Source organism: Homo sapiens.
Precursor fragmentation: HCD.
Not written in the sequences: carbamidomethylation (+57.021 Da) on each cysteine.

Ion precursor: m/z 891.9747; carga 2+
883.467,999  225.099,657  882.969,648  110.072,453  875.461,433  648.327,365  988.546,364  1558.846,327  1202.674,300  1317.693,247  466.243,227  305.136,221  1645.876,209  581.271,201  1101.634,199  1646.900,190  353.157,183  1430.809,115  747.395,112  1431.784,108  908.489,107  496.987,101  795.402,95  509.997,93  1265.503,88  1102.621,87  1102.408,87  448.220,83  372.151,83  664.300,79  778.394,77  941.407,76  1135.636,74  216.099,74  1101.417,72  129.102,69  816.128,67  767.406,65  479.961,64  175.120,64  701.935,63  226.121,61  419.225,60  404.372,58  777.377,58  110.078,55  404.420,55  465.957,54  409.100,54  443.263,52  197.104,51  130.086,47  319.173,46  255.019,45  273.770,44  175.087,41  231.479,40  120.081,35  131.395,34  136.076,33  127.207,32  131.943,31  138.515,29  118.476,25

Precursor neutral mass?
Computed: 1781.935 Da. Method: (m/z − 1.00728) × 2.

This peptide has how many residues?
Length: 16 residues.

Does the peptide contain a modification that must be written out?
No, nothing to report.

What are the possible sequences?
HSQLDTLIQVSIESGR (prob. 0.99)

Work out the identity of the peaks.
175.120 y1
319.173 y3
448.220 y4
648.327 y6
747.395 y7
875.461 y8
988.546 y9
1101.634 y10
1202.674 y11
1317.693 y12
1430.809 y13
1558.846 y14
1645.876 y15
225.099 b2
353.157 b3
466.243 b4
581.271 b5
795.402 b7
908.489 b8
664.300 b6-H2O
767.406 b14-H2O++
197.104 a2
882.969 prec-H2O++
883.467 prec-NH3++
216.099 internal-SQ
110.072 immonium H

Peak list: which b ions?
b2, b3, b4, b5, b7 and b8.

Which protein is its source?
ADP-ribosylhydrolase ARH1 (ADPRH, P54922), residues 145 to 160.

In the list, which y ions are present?
y1, y3, y4, y6, y7, y8, y9, y10, y11, y12, y13, y14 and y15.